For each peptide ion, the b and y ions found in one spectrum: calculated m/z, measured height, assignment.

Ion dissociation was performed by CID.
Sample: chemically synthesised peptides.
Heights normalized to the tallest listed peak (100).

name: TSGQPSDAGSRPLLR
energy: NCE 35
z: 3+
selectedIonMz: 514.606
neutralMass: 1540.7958
m_z: [175.119, 189.087, 201.147, 246.108, 249.674, 288.203, 371.240, 374.167, 401.287, 435.269, 471.220, 492.783, 498.340, 536.299, 558.252, 571.265, 584.825, 627.807, 648.855, 654.441, 673.279, 677.365, 684.349, 720.881, 741.473, 744.316, 798.494, 801.337, 869.532, 888.369, 984.559, 1141.523]
ab: [1, 8, 4, 1, 1, 1, 1, 21, 13, 16, 4, 11, 9, 2, 1, 3, 100, 3, 8, 4, 6, 64, 1, 4, 1, 1, 1, 2, 1, 1, 1, 1]
label: ["y1", "b2", "y3²⁺", "b3", "y4²⁺", "y2", "y6²⁺", "b4", "y3", "y8²⁺", "b5", "y9²⁺", "y4", "y10²⁺", "b6", "b12²⁺", "y11²⁺", "b13²⁺", "y12²⁺", "y5", "b7", "y13²⁺", "b14²⁺", "y14²⁺", "y6", "b8", "y7", "b9", "y8", "b10", "y9", "b12"]

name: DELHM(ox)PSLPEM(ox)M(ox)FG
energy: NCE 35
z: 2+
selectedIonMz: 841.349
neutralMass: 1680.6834
m_z: [245.077, 358.161, 370.143, 470.216, 495.220, 517.179, 583.263, 642.255, 646.221, 656.781, 662.772, 719.314, 730.299, 743.274, 783.836, 803.833, 826.340, 856.358, 939.424, 943.390, 1036.477, 1040.443, 1165.519, 1187.478, 1312.555, 1324.537, 1437.621, 1459.590]
ab: [1, 1, 2, 2, 2, 3, 1, 13, 1, 1, 1, 4, 12, 100, 5, 32, 10, 7, 85, 1, 1, 9, 4, 1, 5, 1, 1, 1]
label: ["b2", "b3", "y3", "b8²⁺", "b4", "y4", "b10²⁺", "b5", "y5", "b11²⁺", "y11²⁺", "y12²⁺", "b12²⁺", "y6", "y13²⁺", "b13²⁺", "b7", "y7", "b8", "y8", "b9", "y9", "b10", "y10", "b11", "y11", "y12", "b12"]

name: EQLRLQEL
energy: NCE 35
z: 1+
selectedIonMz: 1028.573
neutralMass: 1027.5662
m_z: [371.193, 389.203, 502.287, 527.294, 640.378, 658.388, 768.436, 771.472, 897.479, 899.531]
ab: [2, 1, 2, 13, 3, 1, 34, 7, 100, 46]
label: ["b3", "y3", "y4", "b4", "b5", "y5", "b6", "y6", "b7", "y7"]

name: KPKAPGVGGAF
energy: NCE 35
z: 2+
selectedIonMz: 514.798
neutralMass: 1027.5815
m_z: [166.086, 226.155, 237.123, 290.184, 294.145, 339.719, 351.166, 354.250, 368.229, 396.740, 402.224, 425.287, 432.259, 450.235, 450.751, 507.256, 522.340, 579.361, 604.309, 675.346, 678.430, 735.451, 792.473, 803.441, 863.510, 900.494]
ab: [7, 13, 5, 1, 2, 2, 4, 7, 5, 8, 1, 12, 100, 1, 19, 14, 1, 2, 23, 10, 16, 10, 6, 15, 8, 26]
label: ["y1", "b2", "y2", "b6²⁺", "y3", "b7²⁺", "y4", "b3", "b8²⁺", "b9²⁺", "y9²⁺", "b4", "b10²⁺", "y5", "y10²⁺", "y6", "b5", "b6", "y7", "y8", "b7", "b8", "b9", "y9", "b10", "y10"]

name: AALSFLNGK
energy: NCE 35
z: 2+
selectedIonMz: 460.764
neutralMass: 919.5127
m_z: [143.081, 147.113, 204.134, 216.134, 256.166, 289.668, 318.177, 333.184, 343.198, 389.727, 425.245, 431.261, 490.266, 578.330, 603.350, 665.362, 717.393, 774.414, 778.446, 849.483]
ab: [11, 1, 5, 1, 23, 1, 18, 1, 19, 100, 4, 30, 11, 43, 18, 100, 17, 1, 76, 2]
label: ["b2", "y1", "y2", "y4²⁺", "b3", "y5²⁺", "y3", "y6²⁺", "b4", "y7²⁺", "y8²⁺", "y4", "b5", "y5", "b6", "y6", "b7", "b8", "y7", "y8"]